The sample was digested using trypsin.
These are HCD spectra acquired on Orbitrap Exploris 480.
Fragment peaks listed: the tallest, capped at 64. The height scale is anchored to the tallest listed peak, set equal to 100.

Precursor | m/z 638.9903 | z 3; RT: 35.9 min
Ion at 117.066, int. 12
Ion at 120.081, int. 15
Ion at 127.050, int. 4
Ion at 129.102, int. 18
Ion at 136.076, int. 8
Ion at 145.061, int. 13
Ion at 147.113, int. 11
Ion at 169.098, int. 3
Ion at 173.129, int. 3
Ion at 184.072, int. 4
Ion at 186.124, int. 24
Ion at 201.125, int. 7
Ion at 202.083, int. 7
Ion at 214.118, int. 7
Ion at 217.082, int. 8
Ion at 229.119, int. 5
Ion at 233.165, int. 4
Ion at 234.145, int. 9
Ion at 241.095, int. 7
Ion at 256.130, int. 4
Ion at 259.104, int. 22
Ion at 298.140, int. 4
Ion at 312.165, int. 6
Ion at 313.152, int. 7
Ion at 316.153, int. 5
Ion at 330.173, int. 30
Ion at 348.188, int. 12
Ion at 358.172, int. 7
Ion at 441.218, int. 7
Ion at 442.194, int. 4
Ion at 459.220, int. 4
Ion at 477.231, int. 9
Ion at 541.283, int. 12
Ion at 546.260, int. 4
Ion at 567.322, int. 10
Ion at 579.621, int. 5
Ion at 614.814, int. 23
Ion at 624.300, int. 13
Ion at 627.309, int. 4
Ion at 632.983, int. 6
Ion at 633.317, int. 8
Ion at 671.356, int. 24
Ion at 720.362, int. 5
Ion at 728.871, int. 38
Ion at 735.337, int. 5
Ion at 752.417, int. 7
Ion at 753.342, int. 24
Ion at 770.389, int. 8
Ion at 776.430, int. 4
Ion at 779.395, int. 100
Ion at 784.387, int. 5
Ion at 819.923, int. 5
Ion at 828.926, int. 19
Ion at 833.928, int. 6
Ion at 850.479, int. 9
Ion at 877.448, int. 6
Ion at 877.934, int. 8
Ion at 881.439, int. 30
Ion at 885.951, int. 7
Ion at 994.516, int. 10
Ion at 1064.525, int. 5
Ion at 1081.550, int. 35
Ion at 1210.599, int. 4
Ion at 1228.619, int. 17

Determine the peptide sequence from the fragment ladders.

The precursor's neutral mass is 1913.949 Da, given m/z 638.9903 and charge 3+.

The y series goes from the C-terminus, and its starting value is water plus a proton (19.018):
y1 147.113: +128.095 = K
y2 234.145: +87.032 = S
y3 348.188: +114.043 = N
y4 477.231: +129.043 = E
y5 624.300: +147.069 = F
y6 753.342: +129.042 = E
y7 881.439: +128.097 = K
y8 994.516: +113.077 = L/I
y9 1081.550: +87.034 = S
y10 1228.619: +147.069 = F
Subtracting the last y ion from MH+: 686.34 = unidentified residues

Stepping through the b ions from the N-terminus, beginning from a proton (1.007):
b2 145.061: +144.054 = a gap (could be G + S, in either order)
b3 259.104: +114.043 = N
b4 358.172: +99.068 = V
b5 459.220: +101.048 = T

Joining the ladders at b 459.220 and y 1228.619: 228.12 = a gap (could be D + L/I, or E + V, in either order)

The steps fix [144.054]NVT[228.12]FSLKEFENSK, where a mass stands for residues that they leave open. Leu and Ile weigh the same, so both are written L.

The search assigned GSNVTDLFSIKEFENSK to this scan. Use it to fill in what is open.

The gap of 144.054 is GS, calculated 144.053.
The gap of 228.12 is DL, calculated 228.111.
Peptide mass: 1913.937 Da (calculated).

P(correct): 0.99
Ion assignments: y1 +K 147.113 | y2 +S 234.145 | y3 +N 348.188 | y4 +E 477.231 | y5 +F 624.300 | y6 +E 753.342 | y7 +K 881.439 | y7^2 441.218 | y8 +I 994.516 | y9 +S 1081.550 | y9^2 541.283 | y10 +F 1228.619 | y10^2 614.814 | y11^2 +L 671.356 | y12^2 +D 728.871 | y13^2 +T 779.395 | y14^2 +V 828.926 | y15^2 +N 885.951 | b2 +GS 145.061 | b3 +N 259.104 | b4 +V 358.172 | b5 +T 459.220 | b14^2 784.387 | y1-18 129.102 | y6-18 735.337 | y9-17 1064.525 | y12-17^2 720.362 | y13-18^2 770.389 | y14-18^2 819.923 | b2-18 127.050 | b3-18 241.095 | b5-17 442.194 | a2 117.066 | prec-18^3 632.983 | prec-17^3 633.317 | VT-28 internal 173.129 | SN-18 internal 184.072 | NV-28 internal 186.124 | VT internal 201.125 | SN internal 202.083 | NV internal 214.118 | TD internal 217.082 | DL internal 229.119 | VTD-18 internal 298.140 | VTD internal 316.153 | imm F 120.081